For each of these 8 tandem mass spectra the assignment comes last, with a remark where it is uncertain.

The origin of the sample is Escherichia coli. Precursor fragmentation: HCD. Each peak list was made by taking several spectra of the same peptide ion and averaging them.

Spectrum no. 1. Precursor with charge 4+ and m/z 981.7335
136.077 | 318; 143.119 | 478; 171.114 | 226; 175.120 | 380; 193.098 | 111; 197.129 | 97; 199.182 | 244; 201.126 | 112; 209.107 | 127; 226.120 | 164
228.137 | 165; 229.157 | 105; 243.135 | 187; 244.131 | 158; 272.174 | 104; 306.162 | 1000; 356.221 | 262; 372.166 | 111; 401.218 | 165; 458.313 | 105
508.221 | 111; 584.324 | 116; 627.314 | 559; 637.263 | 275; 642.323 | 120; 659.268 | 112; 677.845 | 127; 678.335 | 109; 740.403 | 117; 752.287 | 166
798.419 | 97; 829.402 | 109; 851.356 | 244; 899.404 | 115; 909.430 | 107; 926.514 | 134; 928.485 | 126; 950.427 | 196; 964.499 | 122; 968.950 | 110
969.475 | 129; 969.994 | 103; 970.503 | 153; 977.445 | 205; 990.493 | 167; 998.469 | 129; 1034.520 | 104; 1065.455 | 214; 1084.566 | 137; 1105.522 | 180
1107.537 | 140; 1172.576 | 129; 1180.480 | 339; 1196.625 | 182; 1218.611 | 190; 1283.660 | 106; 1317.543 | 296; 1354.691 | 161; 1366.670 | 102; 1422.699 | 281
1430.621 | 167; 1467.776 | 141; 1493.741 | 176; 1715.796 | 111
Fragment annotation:
175.12 → y(1)+ +R
306.16 → y(2)+ +M
508.22 → y(4)+ +SD
637.26 → y(5)+ +E
752.29 → y(6)+ +D
851.36 → y(7)+ +V
950.43 → y(8)+ +V
1065.46 → y(9)+ +D
1180.48 → y(10)+ +D
1317.54 → y(11)+ +H
659.27 → y(11)++
1430.62 → y(12)+ +L
1715.80 → y(15)+ +ATL
977.45 → y(17)++ +HT
1107.54 → y(19)++ +FI
171.11 → b(2)+ +AV
228.14 → b(3)+ +G
678.34 → b(14)++
968.95 → y(17)-NH3++
143.12 → a(2)+
201.13 → VT internal
209.11 → AH internal
243.14 → IE internal
356.22 → LIE internal
136.08 → imm Y
Rank 1: AVGYEGN(deam)AHVTIAALIEFIHTATLLHDDVVDESDMR
Certainty: strong, 90%
Chemical formula: C172H267N45O58S; Calculated monoisotopic mass: 3922.9047 Da; Matched intensity: 51%; Bond coverage: 17 of 35; From protein: Octaprenyl diphosphate synthase (ispB, P0AD57); Species: Escherichia coli

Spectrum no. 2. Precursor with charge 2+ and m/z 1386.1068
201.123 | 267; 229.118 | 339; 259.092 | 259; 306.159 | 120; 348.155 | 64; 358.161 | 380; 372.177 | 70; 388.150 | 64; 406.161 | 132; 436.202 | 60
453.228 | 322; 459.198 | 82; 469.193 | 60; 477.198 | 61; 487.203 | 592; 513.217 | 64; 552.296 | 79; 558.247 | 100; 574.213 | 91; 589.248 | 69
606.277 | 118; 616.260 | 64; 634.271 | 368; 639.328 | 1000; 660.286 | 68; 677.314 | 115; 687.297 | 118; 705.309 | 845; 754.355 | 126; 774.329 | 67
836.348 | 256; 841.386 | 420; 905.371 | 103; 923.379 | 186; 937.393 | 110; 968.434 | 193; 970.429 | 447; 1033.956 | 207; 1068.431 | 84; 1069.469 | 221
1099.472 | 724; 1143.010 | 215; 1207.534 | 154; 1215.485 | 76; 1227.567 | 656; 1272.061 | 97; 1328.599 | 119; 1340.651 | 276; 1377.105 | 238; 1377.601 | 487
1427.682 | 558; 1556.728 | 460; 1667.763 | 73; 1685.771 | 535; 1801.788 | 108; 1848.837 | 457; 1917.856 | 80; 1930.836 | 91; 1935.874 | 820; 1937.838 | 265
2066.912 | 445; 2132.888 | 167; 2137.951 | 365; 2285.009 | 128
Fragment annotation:
306.16 → y(2)+ +MR
453.23 → y(3)+ +F
552.30 → y(4)+ +V
639.33 → y(5)+ +S
754.36 → y(6)+ +D
841.39 → y(7)+ +S
970.43 → y(8)+ +E
1099.47 → y(9)+ +E
1227.57 → y(10)+ +K
1340.65 → y(11)+ +L
1427.68 → y(12)+ +S
1556.73 → y(13)+ +E
1685.77 → y(14)+ +E
1848.84 → y(15)+ +Y
1935.87 → y(16)+ +S
968.43 → y(16)++
2066.91 → y(17)+ +M
1033.96 → y(17)++
2137.95 → y(18)+ +A
1069.47 → y(18)++
2285.01 → y(19)+ +F
1143.01 → y(19)++
1207.53 → y(20)++ +E
1272.06 → y(21)++ +E
1328.60 → y(22)++ +L
229.12 → b(2)+ +DL
358.16 → b(3)+ +E
487.20 → b(4)+ +E
634.27 → b(5)+ +F
705.31 → b(6)+ +A
836.35 → b(7)+ +M
923.38 → b(8)+ +S
1215.49 → b(10)+ +YE
1801.79 → b(15)+
1930.84 → b(16)+ +E
2132.89 → b(18)+ +SD
436.20 → y(3)-NH3+
1667.76 → y(14)-H2O+
1917.86 → y(16)-H2O+
469.19 → b(4)-H2O+
616.26 → b(5)-H2O+
687.30 → b(6)-H2O+
905.37 → b(8)-H2O+
1068.43 → b(9)-H2O+
201.12 → a(2)+
606.28 → a(5)+
677.31 → a(6)+
1377.11 → p-H2O++
1377.60 → p-NH3++
259.09 → EE internal
348.16 → EFA internal
372.18 → LEE internal
388.15 → EEF-H2O internal
406.16 → EEF internal
477.20 → EEFA internal
Rank 1: DLEEFAMSYEESLKEESDSVFMR
Certainty: very strong, 99%
Chemical formula: C119H179N27O45S2; Calculated monoisotopic mass: 2770.1990 Da; Matched intensity: 94%; Bond coverage: 21 of 22; From protein: Uncharacterized protein YbeL (ybeL, P0AAT9); Species: Escherichia coli

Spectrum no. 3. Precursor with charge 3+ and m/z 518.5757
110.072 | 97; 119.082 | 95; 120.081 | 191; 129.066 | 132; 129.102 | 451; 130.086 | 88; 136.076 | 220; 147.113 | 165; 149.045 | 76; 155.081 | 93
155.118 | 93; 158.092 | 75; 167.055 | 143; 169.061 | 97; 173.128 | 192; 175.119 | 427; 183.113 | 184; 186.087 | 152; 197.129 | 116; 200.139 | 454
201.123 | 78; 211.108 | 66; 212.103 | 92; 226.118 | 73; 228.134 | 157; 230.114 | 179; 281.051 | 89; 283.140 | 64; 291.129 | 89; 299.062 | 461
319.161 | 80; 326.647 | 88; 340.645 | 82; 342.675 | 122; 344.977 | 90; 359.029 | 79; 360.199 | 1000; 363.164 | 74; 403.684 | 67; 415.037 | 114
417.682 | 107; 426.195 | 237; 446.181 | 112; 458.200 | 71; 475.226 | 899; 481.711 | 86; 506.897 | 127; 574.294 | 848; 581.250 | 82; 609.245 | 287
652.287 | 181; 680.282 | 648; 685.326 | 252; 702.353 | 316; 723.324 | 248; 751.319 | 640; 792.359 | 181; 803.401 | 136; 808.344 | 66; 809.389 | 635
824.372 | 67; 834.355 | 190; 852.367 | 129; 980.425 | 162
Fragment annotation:
175.12 → y(1)+ +R
360.20 → y(3)+ +GQ
475.23 → y(4)+ +D
574.29 → y(5)+ +V
702.35 → y(6)+ +Q
803.40 → y(7)+ +T
446.18 → b(3)+ +C(cam)RE
609.25 → b(4)+ +Y
680.28 → b(5)+ +A
340.65 → b(5)++
751.32 → b(6)+ +A
852.37 → b(7)+ +T
980.43 → b(8)+ +Q
158.09 → y(1)-NH3+
458.20 → y(4)-NH3+
685.33 → y(6)-NH3+
342.68 → y(6)-H2O++
834.36 → b(7)-H2O+
417.68 → b(7)-H2O++
481.71 → b(8)-H2O++
581.25 → a(4)+
652.29 → a(5)+
723.32 → a(6)+
824.37 → a(7)+
186.09 → GQ internal
200.14 → QV-CO internal
212.10 → TQ-H2O internal
228.13 → QV internal
230.11 → TQ internal
136.08 → imm Y
Rank 1: C(cam)REYAATQVDGQR
Certainty: very strong, 99%
Chemical formula: C62H100N22O23S; Calculated monoisotopic mass: 1552.7052 Da; Matched intensity: 63%; Bond coverage: 9 of 12; From protein: Isoleucine--tRNA ligase (ileS, P00956); Species: Escherichia coli

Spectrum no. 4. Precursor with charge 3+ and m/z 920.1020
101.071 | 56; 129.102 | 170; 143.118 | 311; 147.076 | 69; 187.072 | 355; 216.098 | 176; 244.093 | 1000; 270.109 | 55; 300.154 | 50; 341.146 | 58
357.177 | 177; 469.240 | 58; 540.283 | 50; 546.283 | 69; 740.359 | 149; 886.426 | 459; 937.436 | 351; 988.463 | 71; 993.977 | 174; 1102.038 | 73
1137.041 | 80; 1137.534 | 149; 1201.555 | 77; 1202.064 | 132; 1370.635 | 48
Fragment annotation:
147.08 → y(1)+ +Q
546.28 → y(5)+
886.43 → y(9)+
937.44 → y(19)++
993.98 → y(20)++ +I
1137.04 → y(23)++ +ASQ
1201.56 → y(24)++ +E
187.07 → b(2)+ +DA
244.09 → b(3)+ +G
357.18 → b(4)+ +I
216.10 → a(3)+
300.15 → GIE internal
341.15 → PAGD internal
469.24 → PAGDK internal
540.28 → PAGDKA internal
101.07 → imm Q
1137.53 → y(23)++ isotope
1202.06 → y(24)++ isotope
Rank 1: DAGIEASQIGYVNAHGTSTPAGDKAEAQ
Certainty: strong, 90%
Chemical formula: C115H180N34O45; Calculated monoisotopic mass: 2757.2842 Da; Matched intensity: 80%; Bond coverage: 9 of 27; From protein: 3-oxoacyl-[acyl-carrier-protein] synthase 2 (fabF, P0AAI5); Species: Escherichia coli

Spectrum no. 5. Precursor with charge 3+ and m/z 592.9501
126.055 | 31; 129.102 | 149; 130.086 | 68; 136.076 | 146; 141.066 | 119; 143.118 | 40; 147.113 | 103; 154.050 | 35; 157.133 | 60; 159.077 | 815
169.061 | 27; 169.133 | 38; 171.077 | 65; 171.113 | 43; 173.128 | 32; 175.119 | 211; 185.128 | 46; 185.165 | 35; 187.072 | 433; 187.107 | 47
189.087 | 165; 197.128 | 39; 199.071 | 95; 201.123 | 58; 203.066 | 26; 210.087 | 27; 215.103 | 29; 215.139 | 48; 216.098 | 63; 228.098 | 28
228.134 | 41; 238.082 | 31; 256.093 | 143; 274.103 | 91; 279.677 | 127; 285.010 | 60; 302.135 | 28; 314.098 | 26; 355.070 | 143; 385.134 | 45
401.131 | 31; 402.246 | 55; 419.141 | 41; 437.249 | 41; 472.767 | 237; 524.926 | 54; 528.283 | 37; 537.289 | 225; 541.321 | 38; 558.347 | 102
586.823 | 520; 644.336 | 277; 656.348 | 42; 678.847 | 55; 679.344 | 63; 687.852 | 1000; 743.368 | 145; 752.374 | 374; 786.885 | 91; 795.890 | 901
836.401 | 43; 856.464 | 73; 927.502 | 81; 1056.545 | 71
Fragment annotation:
175.12 → y(1)+ +R
402.25 → y(3)+ +LN
558.35 → y(4)+ +R
279.68 → y(4)++
437.25 → y(7)++ +SLD
472.77 → y(8)++ +A
537.29 → y(9)++ +E
586.82 → y(10)++ +V
644.34 → y(11)++ +D
687.85 → y(12)++ +S
752.37 → y(13)++ +E
795.89 → y(14)++ +S
187.07 → b(2)+ +DA
274.10 → b(3)+ +S
541.32 → y(4)-NH3+
656.35 → y(5)-NH3+
856.46 → y(7)-NH3+
927.50 → y(8)-NH3+
1056.55 → y(9)-NH3+
528.28 → y(9)-H2O++
678.85 → y(12)-H2O++
679.34 → y(12)-NH3++
743.37 → y(13)-H2O++
786.89 → y(14)-H2O++
169.06 → b(2)-H2O+
256.09 → b(3)-H2O+
385.13 → b(4)-H2O+
159.08 → a(2)+
173.13 → SL-CO internal
187.11 → DV-CO internal
201.12 → SL internal
203.07 → SD internal
215.10 → DV internal
228.13 → LN internal
302.14 → SDV internal
419.14 → SESD internal
Rank 1: DASESDVEASLDRLNR
Certainty: very strong, 99%
Chemical formula: C70H117N23O31; Calculated monoisotopic mass: 1775.8286 Da; Matched intensity: 78%; Bond coverage: 11 of 15; From protein: Succinate dehydrogenase flavoprotein subunit (sdhA, P0AC41); Species: Escherichia coli

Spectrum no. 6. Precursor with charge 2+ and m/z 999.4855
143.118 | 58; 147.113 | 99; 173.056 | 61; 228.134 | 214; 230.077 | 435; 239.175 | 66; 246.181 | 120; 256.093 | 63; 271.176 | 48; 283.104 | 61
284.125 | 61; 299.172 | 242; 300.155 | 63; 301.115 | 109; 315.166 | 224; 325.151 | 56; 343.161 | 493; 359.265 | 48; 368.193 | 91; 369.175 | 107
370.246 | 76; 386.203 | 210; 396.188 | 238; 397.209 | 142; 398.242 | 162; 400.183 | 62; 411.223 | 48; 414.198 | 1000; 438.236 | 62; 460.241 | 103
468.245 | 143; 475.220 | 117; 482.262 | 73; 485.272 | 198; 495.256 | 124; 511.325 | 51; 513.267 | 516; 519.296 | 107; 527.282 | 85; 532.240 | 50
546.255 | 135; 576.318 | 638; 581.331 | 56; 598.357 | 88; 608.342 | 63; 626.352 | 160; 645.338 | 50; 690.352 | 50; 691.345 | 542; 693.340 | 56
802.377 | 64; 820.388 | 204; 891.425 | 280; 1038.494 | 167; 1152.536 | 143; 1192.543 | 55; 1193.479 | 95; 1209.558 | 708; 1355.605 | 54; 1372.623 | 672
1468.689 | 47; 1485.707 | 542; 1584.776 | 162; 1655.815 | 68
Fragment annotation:
147.11 → y(1)+ +K
246.18 → y(2)+ +V
359.27 → y(3)+ +I
519.30 → y(4)+ +C(cam)
576.32 → y(5)+ +G
691.35 → y(6)+ +N(deam)
820.39 → y(7)+ +E
891.43 → y(8)+ +A
1038.49 → y(9)+ +F
1152.54 → y(10)+ +N
1209.56 → y(11)+ +G
1372.62 → y(12)+ +Y
1485.71 → y(13)+ +L
1584.78 → y(14)+ +V
1655.82 → y(15)+ +A
173.06 → b(2)+ +DG
230.08 → b(3)+ +G
343.16 → b(4)+ +L
414.20 → b(5)+ +A
513.27 → b(6)+ +V
626.35 → b(7)+ +L
802.38 → y(7)-H2O+
1355.61 → y(12)-NH3+
1468.69 → y(13)-NH3+
325.15 → b(4)-H2O+
396.19 → b(5)-H2O+
495.26 → b(6)-H2O+
608.34 → b(7)-H2O+
315.17 → a(4)+
386.20 → a(5)+
485.27 → a(6)+
598.36 → a(7)+
228.13 → GGL internal
299.17 → GGLA internal
Rank 1: DGGLAVLYGNFAEN(deam)GC(cam)IVK
Certainty: very strong, 99%
Chemical formula: C88H136N22O29S; Calculated monoisotopic mass: 1996.9564 Da; Matched intensity: 79%; Bond coverage: 17 of 18; From protein: Dihydroxy-acid dehydratase (ilvD, P05791); Species: Escherichia coli

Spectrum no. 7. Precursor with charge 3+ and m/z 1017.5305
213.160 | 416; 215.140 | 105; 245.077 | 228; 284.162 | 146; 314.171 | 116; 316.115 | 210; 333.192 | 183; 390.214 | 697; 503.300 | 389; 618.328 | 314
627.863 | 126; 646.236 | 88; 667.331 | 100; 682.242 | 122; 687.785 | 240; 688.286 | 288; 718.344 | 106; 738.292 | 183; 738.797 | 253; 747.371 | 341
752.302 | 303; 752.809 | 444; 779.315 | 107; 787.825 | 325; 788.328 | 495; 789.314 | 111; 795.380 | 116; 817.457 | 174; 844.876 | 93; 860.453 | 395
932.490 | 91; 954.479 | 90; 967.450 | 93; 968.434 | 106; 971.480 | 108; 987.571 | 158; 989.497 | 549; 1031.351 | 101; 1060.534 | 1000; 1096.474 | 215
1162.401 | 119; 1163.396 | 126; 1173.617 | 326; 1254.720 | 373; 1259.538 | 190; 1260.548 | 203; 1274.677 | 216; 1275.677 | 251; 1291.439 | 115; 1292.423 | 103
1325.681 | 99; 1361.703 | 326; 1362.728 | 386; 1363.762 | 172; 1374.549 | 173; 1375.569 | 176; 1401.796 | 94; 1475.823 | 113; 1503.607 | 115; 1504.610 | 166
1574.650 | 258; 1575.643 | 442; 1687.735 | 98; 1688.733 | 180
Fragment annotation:
333.19 → y(3)+ +ASR
390.21 → y(4)+ +G
817.46 → y(9)+
987.57 → y(11)+ +GL
1254.72 → y(14)+ +PGI
627.86 → y(14)++
1401.80 → y(15)+ +F
967.45 → b(17)-NH3++
Rank 1: DKIYPIAQC(cam)NN(deam)AFIFPGIGLGVIASGASR
Certainty: very weak, 30%
Competing matches: DKIYPIAQC(cam)N(deam)NAFIFPGIGLGVIASGASR - very weak, 30%; other - weak, 40%

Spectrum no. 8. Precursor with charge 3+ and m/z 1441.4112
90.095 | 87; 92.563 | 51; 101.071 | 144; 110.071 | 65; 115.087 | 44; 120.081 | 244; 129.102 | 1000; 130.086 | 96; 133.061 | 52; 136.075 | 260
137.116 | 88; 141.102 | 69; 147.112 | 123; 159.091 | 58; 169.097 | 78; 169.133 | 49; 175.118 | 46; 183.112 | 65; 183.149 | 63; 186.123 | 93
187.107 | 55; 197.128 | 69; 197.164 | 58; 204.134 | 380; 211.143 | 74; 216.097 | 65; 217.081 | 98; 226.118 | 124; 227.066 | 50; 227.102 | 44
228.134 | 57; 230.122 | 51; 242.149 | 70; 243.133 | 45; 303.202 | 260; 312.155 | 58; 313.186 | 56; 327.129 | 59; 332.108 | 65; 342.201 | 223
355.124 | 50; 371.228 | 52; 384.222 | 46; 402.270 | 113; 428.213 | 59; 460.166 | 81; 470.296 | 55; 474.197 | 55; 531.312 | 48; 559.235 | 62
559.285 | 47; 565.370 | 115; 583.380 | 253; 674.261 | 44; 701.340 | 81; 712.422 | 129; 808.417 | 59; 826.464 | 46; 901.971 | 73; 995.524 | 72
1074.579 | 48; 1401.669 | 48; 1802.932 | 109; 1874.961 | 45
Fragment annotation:
147.11 → y(1)+ +K
204.13 → y(2)+ +G
303.20 → y(3)+ +V
402.27 → y(4)+ +V
531.31 → y(5)+ +E
808.42 → y(7)+ +NY
1802.93 → y(16)+
901.97 → y(16)++
342.20 → b(3)+ +DLI
470.30 → b(4)+ +K
583.38 → b(5)+ +I
712.42 → b(6)+ +E
826.46 → b(7)+ +N
1074.58 → b(9)+ +TF
129.10 → y(1)-H2O+
130.09 → y(1)-NH3+
186.12 → y(2)-H2O+
187.11 → y(2)-NH3+
565.37 → b(5)-H2O+
141.10 → AP-CO internal
169.10 → AP internal
216.10 → NT internal
217.08 → SE internal
226.12 → PQ internal
228.13 → QV internal
242.15 → QL internal
243.13 → IE internal
313.19 → QLA internal
332.11 → SED internal
371.23 → KIE internal
428.21 → DQLA internal
460.17 → SEDQ internal
101.07 → imm Q
120.08 → imm F
136.08 → imm Y
Rank 1: DLIKIENTFLSEDQVDQLALYAPQATVNRIDNYEVVGK
Certainty: strong, 90%
Chemical formula: C192H305N49O64; Calculated monoisotopic mass: 4321.2118 Da; Matched intensity: 74%; Bond coverage: 13 of 37; From protein: Aspartate carbamoyltransferase regulatory chain (pyrI, P0A7F3); Species: Escherichia coli